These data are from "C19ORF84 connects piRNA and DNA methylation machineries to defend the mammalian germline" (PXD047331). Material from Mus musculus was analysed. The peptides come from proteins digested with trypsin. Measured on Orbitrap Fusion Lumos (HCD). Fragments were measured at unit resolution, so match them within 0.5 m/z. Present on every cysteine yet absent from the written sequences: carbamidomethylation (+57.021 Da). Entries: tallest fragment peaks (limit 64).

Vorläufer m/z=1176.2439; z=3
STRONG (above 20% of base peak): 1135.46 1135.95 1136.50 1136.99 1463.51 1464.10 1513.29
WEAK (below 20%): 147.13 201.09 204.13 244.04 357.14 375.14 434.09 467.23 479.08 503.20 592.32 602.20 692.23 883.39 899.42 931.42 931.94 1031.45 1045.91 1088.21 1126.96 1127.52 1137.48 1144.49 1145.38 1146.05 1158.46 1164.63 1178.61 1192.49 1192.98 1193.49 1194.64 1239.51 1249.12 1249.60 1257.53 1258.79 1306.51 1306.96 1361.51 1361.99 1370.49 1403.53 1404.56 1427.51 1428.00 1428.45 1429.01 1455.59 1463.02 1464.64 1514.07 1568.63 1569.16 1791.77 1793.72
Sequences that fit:
1) SSSLQVADQDLLPPFHPYQPLECIVEETEGK (almost certain)
Cleavages seen: 15 of 30
Order not fixed by the main ion series: S1-L4, Q9-D10, P13-H16, P17-Q19, L21-V25, T28-E29
Fragment ions: y1 = 147.13, y2 = 204.13, y4 = 434.09, y6 = 692.23, y11 = 1306.51, y12 = 1403.53, y15 = 1791.77, y19^2+ = 1135.95, y20^2+ = 1192.49, y21^2+ = 1249.12, y23^2+ = 1370.49, y24^2+ = 1427.51, y25^2+ = 1463.51, b4 = 375.14, b5 = 503.20, b6 = 602.20, b10 = 1031.45, b11 = 1144.49, b12 = 1257.53, b3-H2O = 244.04, b4-H2O = 357.14, b9-NH3 = 899.42, b11 isotope = 1145.38, y12 isotope = 1404.56